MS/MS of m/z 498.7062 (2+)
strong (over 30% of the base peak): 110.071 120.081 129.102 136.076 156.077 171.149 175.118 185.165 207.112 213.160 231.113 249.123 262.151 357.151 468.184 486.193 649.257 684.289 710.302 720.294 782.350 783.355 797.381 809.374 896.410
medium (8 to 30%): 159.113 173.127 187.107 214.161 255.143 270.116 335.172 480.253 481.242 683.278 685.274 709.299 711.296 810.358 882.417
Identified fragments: y1 +H = 156.077, y2 +N = 270.116, y3 +S = 357.151, y4 +E = 486.193, y5 +Y = 649.257, y6 +A = 720.294, y4-H2O = 468.184, a2 = 249.123, imm. H = 110.071, imm. F = 120.081, imm. Y = 136.076
ID: EFAYESNH (prob. 99%)
Theoretical neutral mass: 995.3985 Da
Explained intensity: 36%
Bonds covered: 6 of 7
Taxon: Akkermansia muciniphila
Precursor neutral mass: 995.398 Da
Cleavage: one end was not made by the enzyme
Order not fixed by the main ion series: E1-F2

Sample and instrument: The biological source of the sample is Akkermansia muciniphila ATCC BAA-835. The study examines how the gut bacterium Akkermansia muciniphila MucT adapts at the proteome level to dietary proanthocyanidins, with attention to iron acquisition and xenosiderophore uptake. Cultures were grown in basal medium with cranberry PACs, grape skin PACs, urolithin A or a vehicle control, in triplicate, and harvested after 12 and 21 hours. Recorded for this sample: strain: MucT (ATCC BAA-835); material: cells; medium: basal medium; treatment: vehicle control; time: 12 h. Proteolytic enzyme: trypsin. Tandem mass spectra were obtained on Orbitrap Exploris 480 by means of HCD fragmentation.